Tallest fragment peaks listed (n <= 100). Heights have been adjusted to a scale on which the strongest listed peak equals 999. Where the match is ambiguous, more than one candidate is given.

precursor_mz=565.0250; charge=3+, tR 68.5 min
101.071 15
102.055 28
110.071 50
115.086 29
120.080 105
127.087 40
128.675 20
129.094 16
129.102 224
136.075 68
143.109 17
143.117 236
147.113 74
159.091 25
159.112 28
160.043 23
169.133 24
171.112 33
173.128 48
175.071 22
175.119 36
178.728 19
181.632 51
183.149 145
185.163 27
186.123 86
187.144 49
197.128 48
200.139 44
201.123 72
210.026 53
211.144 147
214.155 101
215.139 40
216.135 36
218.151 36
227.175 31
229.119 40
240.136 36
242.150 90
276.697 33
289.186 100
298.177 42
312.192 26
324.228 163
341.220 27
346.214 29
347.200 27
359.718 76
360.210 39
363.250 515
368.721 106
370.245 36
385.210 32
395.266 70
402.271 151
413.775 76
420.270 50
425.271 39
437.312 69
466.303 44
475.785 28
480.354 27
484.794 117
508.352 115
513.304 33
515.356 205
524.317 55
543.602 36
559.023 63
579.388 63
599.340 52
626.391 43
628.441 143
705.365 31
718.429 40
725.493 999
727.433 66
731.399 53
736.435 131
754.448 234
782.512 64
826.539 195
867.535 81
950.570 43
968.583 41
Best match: [+57.0215]-LAKPLSSLTPLILAAK
Probability: 75%
Competing matches: [+57.0215]-LAKPLSSLTPLIIAAK (confidence 5%); something else (confidence 20%)
Neutral mass: 1692.053 Da
Assigned peaks (top candidate): 725.49 is y7 | 363.25 is y7++ | 143.12 is a1 | 754.45 is b7 | 129.10 is y1-H2O | 515.36 is y5 | 826.54 is y8 | 324.23 is internal-PLI | 402.27 is y4 | 211.14 is internal-PL | 183.15 is internal-PL-CO | 628.44 is y6 | 736.44 is b7-H2O | 484.79 is b9++ | 508.35 is internal-PLILA | 368.72 is b7-H2O++ | 214.16 is a2 | 289.19 is y3 | 242.15 is b2 | 867.54 is b8 | 413.78 is y8++ | 147.11 is y1 | 201.12 is y2-NH3 | 437.31 is internal-PLIL | 579.39 is internal-PLILAA | 559.02 is precursor-H2O+++ | 524.32 is b10-H2O++ | 599.34 is internal-PLSSLT | 187.14 is internal-LT-CO | 197.13 is internal-LT-H2O | 200.14 is y2-H2O | 950.57 is b9-H2O | 298.18 is internal-PLS | 968.58 is b9 | 215.14 is internal-LT | 425.27 is b8-H2O++ | 218.15 is y2 | 370.25 is b3 | 171.11 is b1 | 385.21 is internal-PLSS | 227.18 is internal-LI | 475.79 is b9-H2O++ | 312.19 is internal-LTP | 175.07 is internal-SS

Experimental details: The biological source of the sample is Mus musculus. Recorded for this sample: material: keratinocytes; genotype: Cre-inducible TurboID-MAP3K1 transgenic. Protein digestion was performed with trypsin. Spectra from Orbitrap Eclipse, fragmentation method HCD.